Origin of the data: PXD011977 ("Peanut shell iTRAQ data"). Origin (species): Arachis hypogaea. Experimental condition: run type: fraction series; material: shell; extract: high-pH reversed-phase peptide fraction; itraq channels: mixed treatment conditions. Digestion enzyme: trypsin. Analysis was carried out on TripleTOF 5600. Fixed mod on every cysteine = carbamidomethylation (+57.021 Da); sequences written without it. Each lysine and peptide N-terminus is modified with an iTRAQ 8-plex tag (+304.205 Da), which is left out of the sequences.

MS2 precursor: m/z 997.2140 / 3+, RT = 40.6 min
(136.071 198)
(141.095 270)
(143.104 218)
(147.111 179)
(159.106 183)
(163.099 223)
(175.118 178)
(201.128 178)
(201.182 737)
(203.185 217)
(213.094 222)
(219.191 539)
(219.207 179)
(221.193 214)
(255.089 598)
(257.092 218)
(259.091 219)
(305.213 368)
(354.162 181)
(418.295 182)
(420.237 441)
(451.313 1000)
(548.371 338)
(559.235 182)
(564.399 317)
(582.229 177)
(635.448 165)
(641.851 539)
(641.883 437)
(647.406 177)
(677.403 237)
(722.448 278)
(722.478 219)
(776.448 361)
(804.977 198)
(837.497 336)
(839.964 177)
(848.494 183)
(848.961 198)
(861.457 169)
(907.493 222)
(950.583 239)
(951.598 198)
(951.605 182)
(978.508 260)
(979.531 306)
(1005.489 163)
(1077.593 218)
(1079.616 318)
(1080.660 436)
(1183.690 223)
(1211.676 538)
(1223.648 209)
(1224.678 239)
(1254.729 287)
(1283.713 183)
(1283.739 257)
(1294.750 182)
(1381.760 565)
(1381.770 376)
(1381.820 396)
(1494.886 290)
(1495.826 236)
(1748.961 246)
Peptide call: DKVEMAVLNSAGSELDSAIK
Assignment confidence: 0.99
Alternative assignments: nothing close
Formula: C108[13C]21H221N32[15N]3O42S
Theoretical neutral mass: 2988.6570 Da
Error: -12.3 ppm
Intensity explained: 44%
Bonds covered: 17 of 19
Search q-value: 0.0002
Order not shown by the fragments: K2-V3, G12-S13
Peak labels: tag ion at 305.213; b(1) at 420.237; y(1) at 451.313; y(2) at 564.399; y(3) at 635.448; b(6)²⁺ at 641.883; y(4) at 722.478; b(9)²⁺ at 804.977; y(5) at 837.497; b(10)-NH3²⁺ at 839.964; b(10)²⁺ at 848.494; y(6) at 950.583; y(6) iso1 at 951.598; b(3) at 951.605; y(7) at 1079.616; b(4) at 1080.660; a(5) at 1183.690; b(5) at 1211.676; y(9) at 1223.648; y(10) at 1294.750; y(11) at 1381.760; b(7) at 1381.820; b(8) at 1494.886; y(12) at 1495.826; b(11)-H2O at 1748.961